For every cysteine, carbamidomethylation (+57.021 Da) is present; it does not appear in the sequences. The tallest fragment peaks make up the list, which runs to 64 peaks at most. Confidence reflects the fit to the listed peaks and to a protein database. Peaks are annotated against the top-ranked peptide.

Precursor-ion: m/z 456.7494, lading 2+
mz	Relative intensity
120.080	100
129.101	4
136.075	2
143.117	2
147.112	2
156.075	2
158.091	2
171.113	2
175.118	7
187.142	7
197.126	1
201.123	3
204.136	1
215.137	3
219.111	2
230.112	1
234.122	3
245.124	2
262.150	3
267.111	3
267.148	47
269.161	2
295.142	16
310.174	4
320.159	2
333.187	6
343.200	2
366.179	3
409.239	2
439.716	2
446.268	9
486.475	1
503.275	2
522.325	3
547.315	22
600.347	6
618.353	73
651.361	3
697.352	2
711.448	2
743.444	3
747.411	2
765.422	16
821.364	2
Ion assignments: y1 +R at 175.118, y2 +S at 262.150, y3 +A at 333.187, y4 +L at 446.268, y5 +T at 547.315, y6 +A at 618.353, y7 +F at 765.422, b2 +FF at 295.142, b3 +A at 366.179, y1-NH3 at 158.091, y2-NH3 at 245.124, y6-H2O at 600.347, y7-H2O at 747.411, a2 at 267.148, internal TL-CO at 187.142, internal TL-H2O at 197.126, internal TL at 215.137, internal FA at 219.111, internal FAT at 320.159, imm. F at 120.080
Leading candidate: FFATLASR
Confidence: 99%
Close rivals: none
Modifications: none | Elemental formula: C43H65N11O11 | Monoisotopic mass: 911.4865 Da | Precursor error: -2.5 ppm | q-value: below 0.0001 | Source protein: Methionine synthase reductase (mtrr-1, Q17574) | Residues: 146-153 | Order taken from the database: none

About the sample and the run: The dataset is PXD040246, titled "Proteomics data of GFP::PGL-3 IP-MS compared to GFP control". Derived from Caenorhabditis elegans. The sample was digested using trypsin. Spectra were acquired by HCD fragmentation; the instrument was Orbitrap Exploris 480.